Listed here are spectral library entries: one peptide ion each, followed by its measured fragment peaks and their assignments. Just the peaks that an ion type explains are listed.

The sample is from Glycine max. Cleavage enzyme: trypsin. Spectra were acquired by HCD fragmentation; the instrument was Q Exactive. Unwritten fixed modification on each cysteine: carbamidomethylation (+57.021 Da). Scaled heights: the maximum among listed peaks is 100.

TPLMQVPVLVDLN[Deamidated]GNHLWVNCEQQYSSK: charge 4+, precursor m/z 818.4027
234.144 13 y2
310.212 5 internal-PVL
312.191 4 b3
321.176 23 y3
328.186 14 internal-LVD
422.214 4 internal-GNHL
443.231 5 b4
470.243 8 internal-PLMQ
484.239 24 y4
524.307 4 internal-PVLVD
553.280 11 b5-H2O
569.311 14 internal-PLMQV
571.291 24 b5
594.287 4 y5-H2O
612.298 13 y5
642.363 9 a6
652.347 19 b6-H2O
670.358 100 b6
723.332 3 y6-NH3
740.353 15 y6
767.410 4 b7
839.883 4 y13^2
848.469 3 b8-H2O
866.479 63 b8
869.399 13 y7
896.908 7 y14^2
925.417 14 y15^2
973.925 4 y16-H2O^2
974.419 10 y16-NH3^2
979.563 37 b9
982.929 18 y16^2
983.431 29 y16^2 M+1
1029.427 13 y8
1039.473 15 y17^2
1088.476 12 y18-NH3^2
1096.989 30 y18^2
1138.013 9 y19-NH3^2
1143.473 29 y9
1146.524 7 y19^2
1193.659 8 b11
1242.541 21 y10
1428.619 28 y11
1541.703 10 y12
Match confidence: very high, 98%